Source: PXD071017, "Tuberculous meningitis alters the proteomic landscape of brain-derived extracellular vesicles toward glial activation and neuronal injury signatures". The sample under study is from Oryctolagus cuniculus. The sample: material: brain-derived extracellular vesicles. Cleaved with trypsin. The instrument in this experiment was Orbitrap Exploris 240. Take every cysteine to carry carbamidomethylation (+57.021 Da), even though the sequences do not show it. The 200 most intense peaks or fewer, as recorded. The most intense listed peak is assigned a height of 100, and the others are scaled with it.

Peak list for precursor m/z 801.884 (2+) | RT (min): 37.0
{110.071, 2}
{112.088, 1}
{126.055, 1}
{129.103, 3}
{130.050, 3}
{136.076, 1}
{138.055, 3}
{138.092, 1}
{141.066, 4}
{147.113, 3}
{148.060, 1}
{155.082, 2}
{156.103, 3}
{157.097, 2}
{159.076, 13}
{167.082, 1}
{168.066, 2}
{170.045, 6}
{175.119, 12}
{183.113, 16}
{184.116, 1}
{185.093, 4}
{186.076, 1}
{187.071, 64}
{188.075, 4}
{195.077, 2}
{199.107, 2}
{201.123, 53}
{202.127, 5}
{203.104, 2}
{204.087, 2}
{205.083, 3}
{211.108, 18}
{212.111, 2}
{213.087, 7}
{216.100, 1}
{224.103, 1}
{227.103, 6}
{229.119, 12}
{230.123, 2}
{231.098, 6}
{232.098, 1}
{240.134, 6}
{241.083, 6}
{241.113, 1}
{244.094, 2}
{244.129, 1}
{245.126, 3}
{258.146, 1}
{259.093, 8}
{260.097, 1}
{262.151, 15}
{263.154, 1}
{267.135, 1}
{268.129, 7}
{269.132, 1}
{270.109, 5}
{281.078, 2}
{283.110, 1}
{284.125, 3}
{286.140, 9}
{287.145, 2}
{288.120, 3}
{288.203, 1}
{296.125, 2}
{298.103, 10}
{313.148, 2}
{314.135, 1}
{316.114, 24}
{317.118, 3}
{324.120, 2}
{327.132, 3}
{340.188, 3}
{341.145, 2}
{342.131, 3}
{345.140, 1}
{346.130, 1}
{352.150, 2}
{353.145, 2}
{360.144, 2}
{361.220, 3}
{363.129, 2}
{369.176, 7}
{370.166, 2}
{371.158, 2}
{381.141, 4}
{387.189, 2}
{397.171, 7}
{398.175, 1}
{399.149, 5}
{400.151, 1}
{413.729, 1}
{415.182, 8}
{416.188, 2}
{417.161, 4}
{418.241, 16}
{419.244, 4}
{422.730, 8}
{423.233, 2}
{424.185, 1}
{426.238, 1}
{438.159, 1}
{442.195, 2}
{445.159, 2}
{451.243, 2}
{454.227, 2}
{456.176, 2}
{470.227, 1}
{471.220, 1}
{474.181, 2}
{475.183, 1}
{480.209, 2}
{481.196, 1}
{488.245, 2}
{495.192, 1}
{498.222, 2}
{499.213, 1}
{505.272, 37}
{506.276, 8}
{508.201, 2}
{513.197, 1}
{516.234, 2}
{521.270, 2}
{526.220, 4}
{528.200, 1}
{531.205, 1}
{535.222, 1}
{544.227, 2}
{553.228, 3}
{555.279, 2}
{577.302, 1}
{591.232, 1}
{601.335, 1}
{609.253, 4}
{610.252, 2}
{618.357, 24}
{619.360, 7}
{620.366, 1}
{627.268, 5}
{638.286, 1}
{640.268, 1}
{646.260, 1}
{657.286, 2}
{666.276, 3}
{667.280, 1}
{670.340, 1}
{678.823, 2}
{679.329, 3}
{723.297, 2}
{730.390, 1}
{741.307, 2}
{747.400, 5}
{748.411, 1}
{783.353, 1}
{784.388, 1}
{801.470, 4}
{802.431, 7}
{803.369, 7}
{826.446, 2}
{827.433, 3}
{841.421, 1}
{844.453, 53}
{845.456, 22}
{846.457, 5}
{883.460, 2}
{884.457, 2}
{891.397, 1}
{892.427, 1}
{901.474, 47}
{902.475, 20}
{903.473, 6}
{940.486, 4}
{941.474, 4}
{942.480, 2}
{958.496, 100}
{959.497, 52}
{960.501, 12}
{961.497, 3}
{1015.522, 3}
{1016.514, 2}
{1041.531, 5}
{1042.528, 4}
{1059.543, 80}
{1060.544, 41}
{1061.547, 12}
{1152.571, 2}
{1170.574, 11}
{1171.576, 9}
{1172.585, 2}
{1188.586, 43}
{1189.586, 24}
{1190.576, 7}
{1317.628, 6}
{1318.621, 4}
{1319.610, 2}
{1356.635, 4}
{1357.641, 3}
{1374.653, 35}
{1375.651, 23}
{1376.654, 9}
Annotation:
  175.119 y1 +R
  262.151 y2 +S
  361.220 y3 +V
  418.241 y4 +G
  505.272 y5 +S
  618.357 y6 +L
  747.400 y7 +E
  844.453 y8 +P
  422.730 y8 2+
  901.474 y9 +G
  451.243 y9 2+
  958.496 y10 +G
  1059.543 y11 +T
  1188.586 y12 +E
  1317.628 y13 +E
  1374.653 y14 +G
  229.119 b2 +EV
  286.140 b3 +G
  415.182 b4 +E
  544.227 b5 +E
  245.126 y2-NH3
  488.245 y5-NH3
  601.335 y6-NH3
  826.446 y8-H2O
  827.433 y8-NH3
  413.729 y8-H2O 2+
  883.460 y9-H2O
  940.486 y10-H2O
  941.474 y10-NH3
  1041.531 y11-H2O
  521.270 y11-H2O 2+
  1170.574 y12-H2O
  1356.635 y14-H2O
  678.823 y14-H2O 2+
  211.108 b2-H2O
  268.129 b3-H2O
  397.171 b4-H2O
  526.220 b5-H2O
  627.268 b6-H2O
  741.307 b8-H2O
  201.123 a2
  258.146 a3
  387.189 a4
  516.234 a5
  129.103 int VG-CO
  141.066 int TG-H2O
  155.082 int GP
  157.097 int VG
  159.076 int TG
  187.071 int GE
  199.107 int PE-CO
  203.104 int ET-CO
  213.087 int ET-H2O
  216.100 int TGG
  227.103 int PE
  231.098 int ET
  241.083 int EE-H2O
  244.129 int SGV
  259.093 int EE
  270.109 int ETG-H2O
  284.125 int GPE
  288.120 int ETG
  298.103 int GEE-H2O
  316.114 int GEE
  340.188 int PEL
  341.145 int GGPE
  345.140 int ETGG
  417.161 int GEET
  112.088 imm R-NH3
  188.075 int GE iso1
  202.127 a2 iso1
  212.111 b2-H2O iso1
  230.123 b2 iso1
  260.097 int EE iso1
  263.154 y2 iso1
  269.132 b3-H2O iso1
  287.145 b3 iso1
  317.118 int GEE iso1
  398.175 b4-H2O iso1
  416.188 b4 iso1
  419.244 y4 iso1
  423.233 y8 2+ iso1
  506.276 y5 iso1
  619.360 y6 iso1
  620.366 y6 iso2
  845.456 y8 iso1
  846.457 y8 iso2
  884.457 y9-H2O iso1
  902.475 y9 iso1
  903.473 y9 iso2
  942.480 y10-NH3 iso1
  959.497 y10 iso1
  960.501 y10 iso2
  961.497 y10 iso3
  1042.528 y11-H2O iso1
  1060.544 y11 iso1
  1061.547 y11 iso2
  1171.576 y12-H2O iso1
  1172.585 y12-H2O iso2
  1189.586 y12 iso1
  1318.621 y13 iso1
  1357.641 y14-H2O iso1
  1375.651 y14 iso1
  1376.654 y14 iso2
Rank 1: EVGEETGGPELSGVSR (prob. 0.99)
PTMs: none | Molecular formula: C65H107N19O28 | Calculated mass: 1601.7533 Da | Matched intensity: 84% | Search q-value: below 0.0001 | Measured neutral mass: 1601.753 Da